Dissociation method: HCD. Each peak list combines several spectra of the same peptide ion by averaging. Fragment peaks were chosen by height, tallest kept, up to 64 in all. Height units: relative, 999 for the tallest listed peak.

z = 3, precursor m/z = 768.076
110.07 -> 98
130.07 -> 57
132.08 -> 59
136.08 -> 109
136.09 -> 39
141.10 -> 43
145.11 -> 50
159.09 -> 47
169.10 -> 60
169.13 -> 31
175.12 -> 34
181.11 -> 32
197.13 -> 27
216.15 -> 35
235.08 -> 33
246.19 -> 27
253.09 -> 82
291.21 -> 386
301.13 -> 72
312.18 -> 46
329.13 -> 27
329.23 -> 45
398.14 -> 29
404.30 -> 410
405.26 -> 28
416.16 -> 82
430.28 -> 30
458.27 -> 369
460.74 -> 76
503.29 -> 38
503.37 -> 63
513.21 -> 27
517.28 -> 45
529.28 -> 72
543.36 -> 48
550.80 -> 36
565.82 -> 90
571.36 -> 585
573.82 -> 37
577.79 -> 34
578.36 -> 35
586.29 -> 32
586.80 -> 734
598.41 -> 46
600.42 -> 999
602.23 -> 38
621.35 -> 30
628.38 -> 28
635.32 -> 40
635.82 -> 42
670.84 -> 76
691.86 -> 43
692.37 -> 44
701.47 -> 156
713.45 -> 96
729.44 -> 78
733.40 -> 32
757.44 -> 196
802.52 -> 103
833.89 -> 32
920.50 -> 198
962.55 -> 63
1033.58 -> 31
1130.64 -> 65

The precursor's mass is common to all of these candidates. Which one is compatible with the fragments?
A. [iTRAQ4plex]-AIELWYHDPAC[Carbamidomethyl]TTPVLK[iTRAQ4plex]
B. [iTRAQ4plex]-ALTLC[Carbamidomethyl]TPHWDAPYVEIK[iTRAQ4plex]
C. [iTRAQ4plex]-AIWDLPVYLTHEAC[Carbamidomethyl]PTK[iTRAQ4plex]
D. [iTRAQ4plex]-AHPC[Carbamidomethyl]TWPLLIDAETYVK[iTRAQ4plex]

A fits best.

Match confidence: secure, 99%
Identified fragments: 110.07 (immonium H) | 136.08 (immonium Y) | 141.10 (int(PA-CO)) | 145.11 (tag ion) | 159.09 (immonium W) | 169.10 (int(PA)) | 169.13 (int(PV-CO)) | 197.13 (int(PV)) | 216.15 (b1) | 253.09 (int(HD)) | 291.21 (y1) | 301.13 (int(YH)) | 329.13 (int(PAC[Carbamidomethyl])) | 329.23 (b2) | 404.30 (y2) | 416.16 (int(YHD)) | 430.28 (a3) | 458.27 (b3) | 503.37 (y3) | 513.21 (int(YHDP)) | 529.28 (b7^2+) | 543.36 (a4) | 565.82 (y9^2+) | 571.36 (b4) | 577.79 (b8-H2O^2+) | 586.80 (b8^2+) | 600.42 (y4) | 602.23 (int(WYHD)) | 635.32 (b9^2+) | 635.82 (b9^2+ 13C) | 670.84 (b10^2+) | 691.86 (y11^2+) | 692.37 (y11^2+ 13C) | 701.47 (y5) | 729.44 (a5) | 757.44 (b5) | 802.52 (y6) | 920.50 (b6) | 962.55 (y7) | 1033.58 (y8) | 1130.64 (y9)